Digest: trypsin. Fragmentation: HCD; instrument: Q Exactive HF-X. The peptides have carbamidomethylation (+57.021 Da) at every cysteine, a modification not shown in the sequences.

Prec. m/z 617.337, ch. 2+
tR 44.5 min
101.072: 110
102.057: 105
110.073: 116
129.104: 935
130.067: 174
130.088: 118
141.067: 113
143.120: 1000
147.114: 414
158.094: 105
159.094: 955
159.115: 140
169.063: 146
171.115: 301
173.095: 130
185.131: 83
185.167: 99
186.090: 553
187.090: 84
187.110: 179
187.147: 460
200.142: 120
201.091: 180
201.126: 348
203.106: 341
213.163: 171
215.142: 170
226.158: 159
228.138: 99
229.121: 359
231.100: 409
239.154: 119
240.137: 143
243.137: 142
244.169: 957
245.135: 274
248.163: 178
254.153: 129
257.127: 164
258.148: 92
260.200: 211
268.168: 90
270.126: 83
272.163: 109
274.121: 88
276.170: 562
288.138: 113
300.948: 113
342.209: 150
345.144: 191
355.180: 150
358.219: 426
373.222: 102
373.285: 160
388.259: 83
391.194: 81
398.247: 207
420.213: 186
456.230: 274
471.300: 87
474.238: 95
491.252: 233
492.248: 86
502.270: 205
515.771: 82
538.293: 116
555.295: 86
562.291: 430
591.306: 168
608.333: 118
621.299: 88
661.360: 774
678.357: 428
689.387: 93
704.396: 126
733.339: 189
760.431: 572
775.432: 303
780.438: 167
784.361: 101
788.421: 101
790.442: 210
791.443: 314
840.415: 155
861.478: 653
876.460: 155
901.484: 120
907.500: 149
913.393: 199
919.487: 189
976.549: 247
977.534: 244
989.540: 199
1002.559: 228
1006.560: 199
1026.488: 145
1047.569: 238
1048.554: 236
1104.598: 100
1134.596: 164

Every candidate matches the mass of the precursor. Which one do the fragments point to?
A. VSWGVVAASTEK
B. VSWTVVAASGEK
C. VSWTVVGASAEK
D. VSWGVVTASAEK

B (VSWTVVAASGEK).

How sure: 0.99
Fragment annotation:
102.057 → Imm-E
129.104 → y1-18
130.088 → y1-17
147.114 → y1
159.094 → Imm-W
159.115 → a2
187.110 → b2
258.148 → y2-18
345.144 → int(ASGE)
355.180 → b3-18
420.213 → y4
456.230 → b4-18
474.238 → b4
491.252 → y5
515.771 → y10-17^2+
555.295 → b5-18
562.291 → y6
608.333 → prec-18^2+
661.360 → y7
760.431 → y8
861.478 → y9
901.484 → b9
1047.569 → y10
1134.596 → y11
Likely co-fragmented peptide: GITINTSHIEYETDTR, charge 3, m/z 617.31; its peaks: b2 171.115, b3 272.163, y2 276.170, y4 492.248, y6 784.361, y8 1026.488